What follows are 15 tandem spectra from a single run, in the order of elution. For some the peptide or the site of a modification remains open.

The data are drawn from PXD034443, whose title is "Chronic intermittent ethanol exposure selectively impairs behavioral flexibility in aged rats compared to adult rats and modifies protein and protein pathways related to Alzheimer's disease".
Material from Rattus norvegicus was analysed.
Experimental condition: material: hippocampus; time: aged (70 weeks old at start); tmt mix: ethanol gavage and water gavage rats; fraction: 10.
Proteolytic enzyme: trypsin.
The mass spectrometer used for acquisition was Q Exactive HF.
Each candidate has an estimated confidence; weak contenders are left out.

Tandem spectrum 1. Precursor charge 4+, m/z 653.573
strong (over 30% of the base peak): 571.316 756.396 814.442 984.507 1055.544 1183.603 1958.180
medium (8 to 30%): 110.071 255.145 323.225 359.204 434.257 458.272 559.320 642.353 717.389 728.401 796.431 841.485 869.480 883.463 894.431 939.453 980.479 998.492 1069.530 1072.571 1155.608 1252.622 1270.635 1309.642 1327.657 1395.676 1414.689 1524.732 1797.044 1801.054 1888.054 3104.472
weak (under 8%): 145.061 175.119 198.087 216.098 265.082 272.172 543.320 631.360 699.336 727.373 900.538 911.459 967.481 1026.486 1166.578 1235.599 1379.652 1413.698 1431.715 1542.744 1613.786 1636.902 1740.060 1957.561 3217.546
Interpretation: (+304.21)-EHANIDAQSGSQASN(-17.03)PSATVSPR (75%) / none of these (25%)
Precursor neutral mass: 2610.263 Da
Fragment matches:
814.442,y(8)+
984.507,b(6)+
756.396,b(4)+
1055.544,b(7)+
1183.603,b(8)+
571.316,b(2)+
869.480,b(5)+
1252.622,b(9)-H2O+
642.353,b(3)+
796.431,y(8)-H2O+
1309.642,b(10)-H2O+
717.389,y(7)+
1270.635,b(9)+
841.485,a(5)+
434.257,b(1)+
559.320,y(5)+
894.431,y(9)-NH3+
359.204,y(3)+
110.071,imm(H)
998.492,y(10)+
1327.657,b(10)+
458.272,y(4)+
1414.689,b(11)+
1069.530,y(11)+
1155.608,a(8)+
980.479,y(10)-H2O+
728.401,a(4)+
1524.732,b(12)-H2O+
255.145,y(2)-NH3+
967.481,b(6)-NH3+
543.320,a(2)+
216.098,int QS
272.172,y(2)+
1542.744,b(12)+
175.119,y(1)+
1166.578,b(8)-NH3+
699.336,b(11)-NH3++
198.087,int QS-H2O
1613.786,b(13)+
911.459,y(9)+
145.061,int SG

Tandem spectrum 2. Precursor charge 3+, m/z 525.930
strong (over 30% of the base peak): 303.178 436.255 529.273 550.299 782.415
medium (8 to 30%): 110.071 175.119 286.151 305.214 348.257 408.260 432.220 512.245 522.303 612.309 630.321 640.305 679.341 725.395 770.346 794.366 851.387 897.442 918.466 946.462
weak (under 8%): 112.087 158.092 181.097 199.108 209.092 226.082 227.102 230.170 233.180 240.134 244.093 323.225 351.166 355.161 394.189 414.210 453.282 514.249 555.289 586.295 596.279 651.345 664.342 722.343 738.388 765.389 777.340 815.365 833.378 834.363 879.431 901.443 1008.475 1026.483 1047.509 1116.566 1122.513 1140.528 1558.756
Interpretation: unassigned
Precursor neutral mass: 1574.768 Da

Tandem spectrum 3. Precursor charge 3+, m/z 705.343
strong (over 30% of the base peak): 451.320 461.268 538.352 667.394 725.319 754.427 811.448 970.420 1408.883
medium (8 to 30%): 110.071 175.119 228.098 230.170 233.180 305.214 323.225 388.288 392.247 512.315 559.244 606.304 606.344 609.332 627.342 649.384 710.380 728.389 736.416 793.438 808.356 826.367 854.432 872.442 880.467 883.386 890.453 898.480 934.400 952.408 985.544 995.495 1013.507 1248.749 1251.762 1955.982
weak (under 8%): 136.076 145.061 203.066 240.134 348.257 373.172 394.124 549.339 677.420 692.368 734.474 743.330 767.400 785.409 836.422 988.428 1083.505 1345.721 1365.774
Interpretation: (+304.21)-SS(+79.97)PSTGSLDSGSESK(+304.21) (99%)
PTMs: a TMTpro tag on the N-terminus, phosphorylation on S2 and a TMTpro tag on K15
Elemental formula: C71[13C]14H143N18[15N]4O37P
Calculated mass: 2113.0073 Da
Intensity explained: 58%
Precursor neutral mass: 2113.007 Da
Order not shown by the fragments: P3-S4, T5-S7
Fragment matches:
538.352,y(2)+
451.320,y(1)+
970.420,b(7)-H2O+
725.319,b(4)-H2O+
461.268,b(2)-H3PO4+
667.394,y(3)+
811.448,y(5)+
754.427,y(4)+
826.367,b(5)-H2O+
1013.507,y(7)+
898.480,y(6)+
305.214,intact tag
883.386,b(6)-H2O+
995.495,y(7)-H2O+
559.244,b(2)+
736.416,y(4)-H2O+
649.384,y(3)-H2O+
392.247,b(1)+
890.453,b(7)-H3PO4+
793.438,y(5)-H2O+
880.467,y(6)-H2O+
145.061,int GS
1083.505,b(8)-H2O+
203.066,int DS
743.330,b(4)+
373.172,int GSLD
988.428,b(7)+

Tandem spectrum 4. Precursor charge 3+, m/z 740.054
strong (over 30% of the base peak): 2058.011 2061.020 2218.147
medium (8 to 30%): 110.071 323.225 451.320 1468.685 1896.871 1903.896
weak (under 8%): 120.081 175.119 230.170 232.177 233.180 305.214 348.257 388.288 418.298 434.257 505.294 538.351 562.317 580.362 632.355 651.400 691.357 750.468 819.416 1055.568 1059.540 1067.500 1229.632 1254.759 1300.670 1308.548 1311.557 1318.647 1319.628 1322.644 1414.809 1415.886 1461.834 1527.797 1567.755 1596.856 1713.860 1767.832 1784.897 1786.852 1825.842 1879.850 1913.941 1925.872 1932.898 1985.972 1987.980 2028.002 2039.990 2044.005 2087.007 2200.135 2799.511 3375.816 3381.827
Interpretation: (+304.21)-EAGEQVASSPADVAEK(+304.21) plus a sodium ion in place of a proton (+21.982 Da), site not determined (90%)
Precursor neutral mass: 2217.140 Da
Fragment matches:
2218.147,precursor+
1468.685,b(12)+
451.320,y(1)+
750.468,y(4)+
305.214,intact tag
1784.897,y(15)+
1300.670,y(10)+
434.257,b(1)+
1055.568,y(7)+
651.400,y(3)+
1767.832,b(15)+
691.357,b(4)+
1229.632,y(9)+
819.416,b(5)+
580.362,y(2)+
1527.797,y(12)+
1713.860,y(14)+
505.294,b(2)+
1567.755,b(13)+
562.317,b(3)+

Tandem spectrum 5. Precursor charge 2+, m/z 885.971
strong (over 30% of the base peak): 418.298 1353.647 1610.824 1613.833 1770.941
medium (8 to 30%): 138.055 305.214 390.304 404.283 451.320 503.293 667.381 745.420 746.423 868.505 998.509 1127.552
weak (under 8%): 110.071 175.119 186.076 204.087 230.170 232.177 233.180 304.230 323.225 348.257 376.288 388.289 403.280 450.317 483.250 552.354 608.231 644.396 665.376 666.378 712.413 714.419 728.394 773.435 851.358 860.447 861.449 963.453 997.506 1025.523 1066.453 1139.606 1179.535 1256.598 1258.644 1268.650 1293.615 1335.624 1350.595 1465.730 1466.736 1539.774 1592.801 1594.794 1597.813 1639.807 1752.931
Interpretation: (+304.21)-IPEEHDLESQIR isolated at M+1 (99%)
PTMs: a TMTpro tag on the N-terminus
Elemental formula: C70[13C]7H125N19[15N]2O26
Calculated mass: 1768.9280 Da
Intensity explained: 30%
Precursor neutral mass: 1769.927 Da (M+1 peak)
Order not shown by the fragments: P2-E3, L7-E8, S9-I11
Fragment matches:
418.298,b(1)+
390.304,a(1)+
305.214,intact tag
746.423,y(6)+ iso1
745.420,y(6)+
503.293,y(4)+
998.509,y(8)+ iso1
1335.624,y(11)-NH3+
175.119,y(1)+
1025.523,b(6)+
608.231,int PEEHD
997.506,y(8)+
861.449,y(7)+ iso1
773.435,b(4)+
644.396,b(3)+
110.071,imm(H)
860.447,y(7)+
728.394,y(6)-NH3+

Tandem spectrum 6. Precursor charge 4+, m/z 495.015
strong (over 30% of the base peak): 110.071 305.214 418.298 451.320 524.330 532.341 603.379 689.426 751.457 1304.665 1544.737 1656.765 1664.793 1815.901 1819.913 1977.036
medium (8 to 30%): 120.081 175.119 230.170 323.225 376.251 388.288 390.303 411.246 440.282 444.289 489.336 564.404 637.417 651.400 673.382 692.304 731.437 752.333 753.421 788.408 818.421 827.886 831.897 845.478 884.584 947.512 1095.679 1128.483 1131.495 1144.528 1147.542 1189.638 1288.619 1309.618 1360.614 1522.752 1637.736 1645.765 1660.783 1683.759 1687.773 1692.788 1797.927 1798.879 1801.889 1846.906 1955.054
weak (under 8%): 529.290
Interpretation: (+304.21)-RLDEELEDAEK(+304.21) plus a sodium ion in place of a proton (+21.982 Da), site not determined (40%) / none of these (60%)
Precursor neutral mass: 1976.031 Da
Fragment matches:
1977.036,precursor+
1304.665,b(8)+
451.320,y(1)+
305.214,intact tag
689.426,b(3)+
673.382,y(3)+
1189.638,b(7)+
1288.619,y(8)+
947.512,b(5)+
788.408,y(4)+

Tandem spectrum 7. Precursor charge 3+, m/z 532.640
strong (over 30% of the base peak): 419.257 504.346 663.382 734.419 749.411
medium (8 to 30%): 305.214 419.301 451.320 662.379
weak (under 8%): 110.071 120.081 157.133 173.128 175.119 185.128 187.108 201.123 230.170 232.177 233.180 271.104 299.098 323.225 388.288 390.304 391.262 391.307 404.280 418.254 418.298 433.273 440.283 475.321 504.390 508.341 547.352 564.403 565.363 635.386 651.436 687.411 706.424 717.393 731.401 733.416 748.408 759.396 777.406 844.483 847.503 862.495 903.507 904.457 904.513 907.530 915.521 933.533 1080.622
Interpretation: (+304.21)-NIMALSD(-18.01)GGK(+304.21) (85%) / (+304.21)-NIMALS(-18.01)DGGK(+304.21) (5%)
PTMs: a TMTpro tag on the N-terminus, dehydration on D7 and a TMTpro tag on K10
Elemental formula: C57[13C]14H120N14[15N]4O20S
Calculated mass: 1594.8998 Da
Intensity explained: 80%
Precursor neutral mass: 1594.898 Da
Order not shown by the fragments: I2-M3
Fragment matches for the first candidate:
419.257,b(1)+
734.419,b(4)+
663.382,b(3)+
504.346,a(2)+
749.411,y(5)+
451.320,y(1)+
662.379,y(4)+
305.214,intact tag
862.495,y(6)+
565.363,y(3)+
391.262,a(1)+
706.424,a(4)+
508.341,y(2)+
933.533,y(7)+
635.386,a(3)+
731.401,y(5)-H2O+
847.503,b(5)+
157.133,int AL-CO
915.521,y(7)-H2O+
547.352,y(3)-H2O+
717.393,b(4)-NH3+
201.123,int LS
844.483,y(6)-H2O+
299.098,int SD(-18.01)GG
173.128,int LS-CO
185.128,int AL

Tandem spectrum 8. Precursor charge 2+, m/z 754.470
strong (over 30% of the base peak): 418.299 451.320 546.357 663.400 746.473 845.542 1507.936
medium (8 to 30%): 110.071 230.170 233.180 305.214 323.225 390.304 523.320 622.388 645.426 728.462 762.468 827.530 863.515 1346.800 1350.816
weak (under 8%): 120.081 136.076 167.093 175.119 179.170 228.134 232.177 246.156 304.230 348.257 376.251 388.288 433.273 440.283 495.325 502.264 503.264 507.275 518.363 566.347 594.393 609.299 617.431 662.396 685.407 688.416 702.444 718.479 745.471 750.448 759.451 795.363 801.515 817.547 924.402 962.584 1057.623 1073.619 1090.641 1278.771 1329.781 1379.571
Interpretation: (+304.21)-LQVTVPDK(+304.21) (99%)
PTMs: a TMTpro tag on the N-terminus and a TMTpro tag on K8
Elemental formula: C56[13C]14H120N12[15N]4O19
Calculated mass: 1506.9267 Da
Intensity explained: 69%
Precursor neutral mass: 1506.925 Da
Order not shown by the fragments: none
Fragment matches:
663.400,y(3)+
1507.936,precursor+
746.473,b(4)+
546.357,b(2)+
845.542,b(5)+
418.299,b(1)+
451.320,y(1)+
645.426,b(3)+
827.530,b(5)-H2O+
305.214,intact tag
728.462,b(4)-H2O+
863.515,y(5)+
390.304,a(1)+
762.468,y(4)+
817.547,a(5)+
962.584,y(6)+
1057.623,b(7)+
617.431,a(3)+
1090.641,y(7)+
566.347,y(2)+
518.363,a(2)+
1073.619,y(7)-NH3+
718.479,a(4)+
745.471,precursor-H2O++
228.134,int QV

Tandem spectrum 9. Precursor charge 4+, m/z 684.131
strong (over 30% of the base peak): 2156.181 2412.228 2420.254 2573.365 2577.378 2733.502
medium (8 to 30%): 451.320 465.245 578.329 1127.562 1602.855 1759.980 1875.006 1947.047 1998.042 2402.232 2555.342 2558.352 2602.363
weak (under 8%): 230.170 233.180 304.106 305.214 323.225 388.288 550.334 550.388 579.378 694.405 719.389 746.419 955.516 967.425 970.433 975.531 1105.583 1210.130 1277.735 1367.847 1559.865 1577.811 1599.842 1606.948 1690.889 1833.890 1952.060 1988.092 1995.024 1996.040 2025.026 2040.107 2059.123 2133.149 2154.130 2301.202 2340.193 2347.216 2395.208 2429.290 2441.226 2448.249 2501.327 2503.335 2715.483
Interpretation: (+304.21)-C(+57.02)IPALDSLK(+304.21)PANEDQK(+304.21) with a sodium ion in place of a proton (+21.982 Da) (unlocalised) (90%)
Precursor neutral mass: 2732.495 Da
Fragment matches:
2733.502,precursor+
2156.181,y(14)+
1759.980,y(10)+
578.329,b(2)+
465.245,b(1)+
1875.006,y(11)+
1127.562,y(7)+
451.320,y(1)+
1988.092,y(12)+
746.419,b(4)+
579.378,y(2)+
305.214,intact tag
1606.948,b(9)+
2059.123,y(13)+
550.334,a(2)+
1559.865,y(8)+
694.405,y(3)+
2040.107,b(13)+

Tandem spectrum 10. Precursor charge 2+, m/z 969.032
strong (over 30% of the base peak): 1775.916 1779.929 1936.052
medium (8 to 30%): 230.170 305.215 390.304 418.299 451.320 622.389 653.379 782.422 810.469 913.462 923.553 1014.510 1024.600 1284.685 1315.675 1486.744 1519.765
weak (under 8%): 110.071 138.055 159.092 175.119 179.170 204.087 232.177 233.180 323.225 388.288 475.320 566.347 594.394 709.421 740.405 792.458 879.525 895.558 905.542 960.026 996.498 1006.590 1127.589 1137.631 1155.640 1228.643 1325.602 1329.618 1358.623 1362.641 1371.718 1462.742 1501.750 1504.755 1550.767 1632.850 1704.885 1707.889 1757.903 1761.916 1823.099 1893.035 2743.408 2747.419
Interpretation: (+304.21)-IGFSTLTMESDK(+304.21) (99%)
PTMs: a TMTpro tag on the N-terminus and a TMTpro tag on K12
Elemental formula: C73[13C]14H143N15[15N]4O27S
Calculated mass: 1936.0473 Da
Intensity explained: 50%
Precursor neutral mass: 1936.049 Da
Order not shown by the fragments: none
Fragment matches:
418.299,b(1)+
451.320,y(1)+
1519.765,y(11)+
1014.510,y(6)+
305.215,intact tag
653.379,y(3)+
923.553,b(6)+
1486.744,b(11)+
1024.600,b(7)+
810.469,b(5)+
390.304,a(1)+
1284.685,b(9)+
913.462,y(5)+
622.389,b(3)+
782.422,y(4)+
1315.675,y(9)+
709.421,b(4)+
475.320,b(2)+
1127.589,y(7)+
566.347,y(2)+
960.026,precursor-H2O++
1228.643,y(8)+
594.394,a(3)+
1155.640,b(8)+
1006.590,b(7)-H2O+
792.458,b(5)-H2O+
1137.631,b(8)-H2O+
905.542,b(6)-H2O+
1462.742,y(10)+
895.558,a(6)+
1371.718,b(10)+
996.498,y(6)-H2O+
1501.750,y(11)-H2O+

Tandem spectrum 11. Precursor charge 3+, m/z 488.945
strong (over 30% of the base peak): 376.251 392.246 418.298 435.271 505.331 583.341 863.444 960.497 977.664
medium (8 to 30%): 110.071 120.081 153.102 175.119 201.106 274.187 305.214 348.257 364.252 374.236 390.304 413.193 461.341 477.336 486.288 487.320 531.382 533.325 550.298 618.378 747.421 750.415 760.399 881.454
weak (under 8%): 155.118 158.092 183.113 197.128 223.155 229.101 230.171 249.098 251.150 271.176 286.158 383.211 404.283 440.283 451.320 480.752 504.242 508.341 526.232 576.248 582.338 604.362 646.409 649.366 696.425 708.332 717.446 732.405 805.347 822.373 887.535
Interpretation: unidentified
Precursor neutral mass: 1463.813 Da

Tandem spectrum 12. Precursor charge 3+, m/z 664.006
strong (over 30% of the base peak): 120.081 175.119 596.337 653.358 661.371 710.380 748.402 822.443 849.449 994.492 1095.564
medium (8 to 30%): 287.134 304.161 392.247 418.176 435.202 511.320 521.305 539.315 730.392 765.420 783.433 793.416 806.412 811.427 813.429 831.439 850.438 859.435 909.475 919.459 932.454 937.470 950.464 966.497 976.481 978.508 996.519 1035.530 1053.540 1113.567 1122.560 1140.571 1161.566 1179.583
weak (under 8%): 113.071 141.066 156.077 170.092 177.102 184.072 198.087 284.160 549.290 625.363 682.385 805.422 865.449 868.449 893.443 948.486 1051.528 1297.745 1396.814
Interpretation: (+304.21)-SFGGGTGS(-18.01)GFTSLLMER (90%)
PTMs: a TMTpro tag on the N-terminus and dehydration on S8
Elemental formula: C81[13C]7H137N21[15N]2O27S
Calculated mass: 1988.9951 Da
Intensity explained: 79%
Precursor neutral mass: 1988.996 Da
Order not shown by the fragments: none
Fragment matches:
849.449,y(7)+
748.402,y(6)+
120.081,imm(F)
710.380,b(5)+
653.358,b(4)+
596.337,b(3)+
661.371,y(5)+
175.119,y(1)+
994.492,b(9)+
392.247,b(1)+
435.202,y(3)+
539.315,b(2)+
1035.530,y(9)-H2O+
996.519,y(8)+
811.427,b(6)+
976.481,b(9)-H2O+
1053.540,y(9)+
1179.583,y(11)+
919.459,b(8)-H2O+
937.470,b(8)+
978.508,y(8)-H2O+
1122.560,y(10)+
850.438,b(7)-H2O+
831.439,y(7)-H2O+
966.497,a(9)+
793.416,b(6)-H2O+
1161.566,y(11)-H2O+
418.176,y(3)-NH3+
511.320,a(2)+
304.161,y(2)+
783.433,a(6)+
730.392,y(6)-H2O+
909.475,a(8)+
287.134,y(2)-NH3+
521.305,b(2)-H2O+
682.385,a(5)+
868.449,b(7)+
625.363,a(4)+
184.072,int GS(-18.01)G

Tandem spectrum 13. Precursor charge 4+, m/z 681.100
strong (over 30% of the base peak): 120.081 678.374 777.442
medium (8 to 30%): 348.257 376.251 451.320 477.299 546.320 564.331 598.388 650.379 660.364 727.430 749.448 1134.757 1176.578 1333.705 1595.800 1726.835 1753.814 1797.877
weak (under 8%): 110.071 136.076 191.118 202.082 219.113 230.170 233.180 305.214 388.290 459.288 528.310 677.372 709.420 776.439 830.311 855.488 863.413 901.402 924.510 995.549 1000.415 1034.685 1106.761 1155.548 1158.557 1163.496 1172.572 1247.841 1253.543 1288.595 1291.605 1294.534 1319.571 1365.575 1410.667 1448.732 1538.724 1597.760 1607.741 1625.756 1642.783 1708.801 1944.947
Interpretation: (+304.21)-ATSNVFAMFDQSQIQEFK(+304.21) plus a sodium ion in place of a proton (+21.982 Da), site not determined (90%)
Precursor neutral mass: 2720.371 Da
Fragment matches:
678.374,b(4)+
120.081,imm(F)
777.442,b(5)+
451.320,y(1)+
598.388,y(2)+
564.331,b(3)+
376.251,b(1)+
1595.800,y(10)+
1726.835,y(11)+
546.320,b(3)-H2O+
477.299,b(2)+
660.364,b(4)-H2O+
1797.877,y(12)+
650.379,a(4)+
749.448,a(5)+
1753.814,b(13)+
727.430,y(3)+
348.257,a(1)+
305.214,intact tag
1448.732,y(9)+
1410.667,b(10)+
924.510,b(6)+
1944.947,y(13)+
995.549,b(7)+
1625.756,b(12)+
191.118,int FA-CO
1538.724,b(11)+
219.113,int FA
855.488,y(4)+
1597.760,a(12)+
459.288,b(2)-H2O+
1607.741,b(12)-H2O+
709.420,y(3)-H2O+
202.082,int SN

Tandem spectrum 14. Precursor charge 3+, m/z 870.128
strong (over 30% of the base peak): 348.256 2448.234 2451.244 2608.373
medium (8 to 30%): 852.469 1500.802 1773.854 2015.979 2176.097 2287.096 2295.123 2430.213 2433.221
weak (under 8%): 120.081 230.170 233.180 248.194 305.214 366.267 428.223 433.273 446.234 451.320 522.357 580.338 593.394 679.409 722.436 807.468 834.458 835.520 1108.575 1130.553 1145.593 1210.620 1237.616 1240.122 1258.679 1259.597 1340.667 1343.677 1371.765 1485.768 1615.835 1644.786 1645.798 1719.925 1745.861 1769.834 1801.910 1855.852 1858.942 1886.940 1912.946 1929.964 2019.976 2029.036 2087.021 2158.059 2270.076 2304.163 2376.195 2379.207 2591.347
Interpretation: unassigned
Precursor neutral mass: 2607.362 Da

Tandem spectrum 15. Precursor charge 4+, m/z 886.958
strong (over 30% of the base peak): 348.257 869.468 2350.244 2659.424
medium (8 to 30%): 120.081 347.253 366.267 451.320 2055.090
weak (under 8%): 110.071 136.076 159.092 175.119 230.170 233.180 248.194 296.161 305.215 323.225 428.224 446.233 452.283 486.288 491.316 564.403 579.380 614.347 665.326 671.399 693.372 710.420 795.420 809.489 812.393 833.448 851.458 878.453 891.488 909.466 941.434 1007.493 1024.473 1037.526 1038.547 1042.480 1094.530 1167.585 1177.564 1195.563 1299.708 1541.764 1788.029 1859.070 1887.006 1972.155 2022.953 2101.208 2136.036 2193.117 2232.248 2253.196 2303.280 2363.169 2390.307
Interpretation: no peptide assigned
Precursor neutral mass: 3543.803 Da